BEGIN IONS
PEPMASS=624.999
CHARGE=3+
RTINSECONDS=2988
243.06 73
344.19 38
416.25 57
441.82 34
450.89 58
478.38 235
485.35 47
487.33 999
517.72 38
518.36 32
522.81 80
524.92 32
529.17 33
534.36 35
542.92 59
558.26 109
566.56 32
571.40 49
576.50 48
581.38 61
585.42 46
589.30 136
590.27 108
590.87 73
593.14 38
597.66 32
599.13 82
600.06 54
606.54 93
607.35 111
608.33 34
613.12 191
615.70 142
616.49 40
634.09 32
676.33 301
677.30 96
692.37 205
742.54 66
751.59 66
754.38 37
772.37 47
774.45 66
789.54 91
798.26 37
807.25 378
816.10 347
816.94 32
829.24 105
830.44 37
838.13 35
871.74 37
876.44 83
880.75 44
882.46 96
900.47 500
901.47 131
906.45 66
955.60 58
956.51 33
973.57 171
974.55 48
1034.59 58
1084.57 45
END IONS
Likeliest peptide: LEELKESAPSLSAEELK
Estimated confidence: 0.99
PTMs: none
Formula: C81H137N19O31
Intensity explained: 67%
Cleavages seen: 13 of 16
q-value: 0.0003
Order taken from the database: L1-E2, L16-K17
Interpreted peaks:
- y4, 518.36
- y5, 589.30
- y6, 676.33
- y7, 789.54
- y8, 876.44
- y9, 973.57
- y9^2+, 487.33
- y10^2+, 522.81
- y11^2+, 566.56
- y14^2+, 751.59
- y15^2+, 816.10
- b4, 485.35
- b5, 613.12
- b7, 829.24
- b8, 900.47
- b8^2+, 450.89
- b10, 1084.57
- b10^2+, 542.92
- b11^2+, 599.13
- b15^2+, 807.25
- y7-NH3, 772.37
- y9-H2O^2+, 478.38
- b8-H2O, 882.46
- a3, 344.19
- y6 M+1, 677.30
- b8 M+1, 901.47
- y9 M+1, 974.55

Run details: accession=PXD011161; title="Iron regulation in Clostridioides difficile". Species of origin: Clostridioides difficile 050-P50-2011. Conditions of this sample: material: cells (cytoplasmic proteome); genotype: wild type; treatment: low iron; dose: 0.2 µM iron; time: exponential growth phase; medium: Clostridium difficile minimal medium (CDMM). For digestion, trypsin was used. Instrument: LTQ Orbitrap Elite (fragmentation by CID). Fragment m/z values are accurate only to about 0.5.